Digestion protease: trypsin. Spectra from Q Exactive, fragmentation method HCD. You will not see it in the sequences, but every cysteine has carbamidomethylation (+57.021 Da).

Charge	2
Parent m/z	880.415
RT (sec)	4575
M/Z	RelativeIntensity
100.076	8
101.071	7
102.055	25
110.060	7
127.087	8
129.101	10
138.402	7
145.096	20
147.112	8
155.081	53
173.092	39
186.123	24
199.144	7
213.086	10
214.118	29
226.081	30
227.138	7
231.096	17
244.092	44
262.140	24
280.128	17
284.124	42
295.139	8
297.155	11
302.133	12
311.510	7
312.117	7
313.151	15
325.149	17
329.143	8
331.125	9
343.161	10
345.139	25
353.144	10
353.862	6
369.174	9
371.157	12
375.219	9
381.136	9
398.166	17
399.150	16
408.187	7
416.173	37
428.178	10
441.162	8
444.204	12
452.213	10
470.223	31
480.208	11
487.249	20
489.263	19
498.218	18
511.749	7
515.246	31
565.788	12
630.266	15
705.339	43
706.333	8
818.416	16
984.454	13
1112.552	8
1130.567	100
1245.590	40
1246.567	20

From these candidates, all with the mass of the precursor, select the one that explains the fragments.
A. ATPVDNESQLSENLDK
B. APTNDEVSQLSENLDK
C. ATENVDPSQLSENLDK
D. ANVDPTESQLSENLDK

ATENVDPSQLSENLDK, candidate C.

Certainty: almost certain
Peak annotations: 1130.567 y10; 155.081 b2-H2O; 244.092 internal EN; 705.339 y6; 284.124 b3-H2O; 1245.590 y11; 173.092 b2; 416.173 b4; 515.246 b5; 226.081 internal EN-H2O; 214.118 internal NV; 102.055 E immonium; 345.139 internal TEN; 262.140 y2; 186.123 internal NV-CO; 487.249 a5; 145.096 a2; 489.263 y4; 498.218 b5-NH3; 398.166 b4-H2O; 325.149 internal ENV-H2O; 231.096 internal TE; 818.416 y7; 399.150 b4-NH3; 630.266 b6; 313.151 internal PSQ; 565.788 y10^2; 444.204 internal TENV; 302.133 b3; 213.086 internal DP; 129.101 y1-H2O; 343.161 internal ENV; 428.178 internal DPSQ; 331.125 internal SEN; 375.219 y3; 1112.552 y10-H2O; 329.143 internal NVD; 147.112 y1; 295.139 internal PSQ-H2O; 101.071 Q immonium